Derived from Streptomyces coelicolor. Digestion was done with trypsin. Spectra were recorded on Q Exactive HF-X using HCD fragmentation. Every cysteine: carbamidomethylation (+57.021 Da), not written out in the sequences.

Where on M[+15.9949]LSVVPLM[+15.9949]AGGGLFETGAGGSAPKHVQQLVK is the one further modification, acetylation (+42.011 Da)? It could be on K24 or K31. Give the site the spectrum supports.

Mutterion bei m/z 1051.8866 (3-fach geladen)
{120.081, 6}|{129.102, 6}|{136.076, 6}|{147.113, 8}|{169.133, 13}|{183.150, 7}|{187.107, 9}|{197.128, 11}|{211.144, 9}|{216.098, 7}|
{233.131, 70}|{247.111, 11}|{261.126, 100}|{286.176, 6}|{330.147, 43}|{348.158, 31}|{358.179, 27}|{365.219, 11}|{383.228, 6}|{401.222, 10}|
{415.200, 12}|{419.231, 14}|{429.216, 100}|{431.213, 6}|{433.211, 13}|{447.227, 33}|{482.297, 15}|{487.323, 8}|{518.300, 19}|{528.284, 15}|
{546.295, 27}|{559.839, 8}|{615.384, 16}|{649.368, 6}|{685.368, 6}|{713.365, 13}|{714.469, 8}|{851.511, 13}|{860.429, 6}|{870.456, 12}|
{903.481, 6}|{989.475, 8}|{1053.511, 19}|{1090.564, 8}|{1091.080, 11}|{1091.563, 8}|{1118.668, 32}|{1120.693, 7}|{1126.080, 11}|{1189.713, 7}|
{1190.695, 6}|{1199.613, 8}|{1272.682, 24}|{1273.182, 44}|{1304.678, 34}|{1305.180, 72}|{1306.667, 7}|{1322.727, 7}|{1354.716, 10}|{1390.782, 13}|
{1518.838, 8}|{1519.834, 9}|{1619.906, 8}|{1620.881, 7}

What is seen for y4 at 487.323, y5 at 615.384 and y7 at 851.511 fits K24 and does not fit K31. K24 carries the modification: M[+15.9949]LSVVPLM[+15.9949]AGGGLFETGAGGSAPK[+42.0106]HVQQLVK.

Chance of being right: 99%
Fragment annotation:
| m/z | ion |
|---|---|
| 120.081 | imm. F |
| 129.102 | y1-H2O |
| 147.113 | y1 |
| 183.150 | int. PL-CO |
| 187.107 | int. SV |
| 197.128 | b2-CH4SO |
| 211.144 | int. PL |
| 216.098 | int. GSA |
| 233.131 | a2 |
| 261.126 | b2 |
| 286.176 | int. SVV |
| 330.147 | b3-H2O |
| 348.158 | b3 |
| 358.179 | int. PLM[+15.9949] |
| 383.228 | b4-CH4SO |
| 419.231 | a4 |
| 429.216 | b4-H2O |
| 447.227 | b4 |
| 482.297 | b5-CH4SO |
| 487.323 | y4 |
| 518.300 | a5 |
| 528.284 | b5-H2O |
| 546.295 | b5 |
| 559.839 | y9²⁺ |
| 615.384 | y5 |
| 851.511 | y7 |
| 1090.564 | y22²⁺ |
| 1118.668 | y9 |
| 1126.080 | y23²⁺ |
| 1189.713 | y10 |
| 1199.613 | y24²⁺ |
| 1272.682 | y26-CH4SO²⁺ |
| 1273.182 | y26-CH4SO²⁺ isotope |
| 1304.678 | y26²⁺ |
| 1305.180 | y26²⁺ isotope |
| 1390.782 | y13 |
| 1518.838 | y15 |
| 1519.834 | y15 isotope |
| 1619.906 | y16 |